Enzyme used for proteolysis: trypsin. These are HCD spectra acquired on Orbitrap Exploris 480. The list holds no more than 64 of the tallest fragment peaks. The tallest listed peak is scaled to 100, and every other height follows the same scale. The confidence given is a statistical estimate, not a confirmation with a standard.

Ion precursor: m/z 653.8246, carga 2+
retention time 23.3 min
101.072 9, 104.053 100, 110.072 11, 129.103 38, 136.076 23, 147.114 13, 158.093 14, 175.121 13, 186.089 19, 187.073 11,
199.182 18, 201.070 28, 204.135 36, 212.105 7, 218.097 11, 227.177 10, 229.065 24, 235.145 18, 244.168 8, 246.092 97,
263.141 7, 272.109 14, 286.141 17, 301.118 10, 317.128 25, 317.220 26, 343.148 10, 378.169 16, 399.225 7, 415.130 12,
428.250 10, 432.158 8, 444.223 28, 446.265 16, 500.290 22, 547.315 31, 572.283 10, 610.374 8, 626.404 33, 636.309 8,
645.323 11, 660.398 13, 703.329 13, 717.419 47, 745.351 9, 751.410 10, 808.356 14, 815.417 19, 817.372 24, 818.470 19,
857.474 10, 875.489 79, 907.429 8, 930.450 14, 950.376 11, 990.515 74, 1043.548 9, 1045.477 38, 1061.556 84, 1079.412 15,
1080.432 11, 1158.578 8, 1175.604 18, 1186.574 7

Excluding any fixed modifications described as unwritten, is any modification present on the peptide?
No.

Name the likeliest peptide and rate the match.
MNADGTGLTELGK - 0.99

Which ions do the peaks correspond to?
104.05: imm M, 129.10: y1-18, 147.11: y1, 158.09: NA-28 internal, 186.09: NA internal, 187.07: AD internal, 204.14: y2, 218.10: a2, 229.07: b2-17, 246.09: b2, 301.12: NAD internal, 317.13: b3, 317.22: y3, 415.13: b4-17, 428.25: y4-18, 432.16: b4, 446.27: y4, 547.32: y5, 660.40: y6, 717.42: y7, 818.47: y8, 857.47: y9-18, 875.49: y9, 990.52: y10, 1043.55: y11-18, 1061.56: y11, 1158.58: y12-17, 1175.60: y12

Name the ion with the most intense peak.
The ion at m/z 104.053 is imm M, corresponding to the immonium ion of methionine.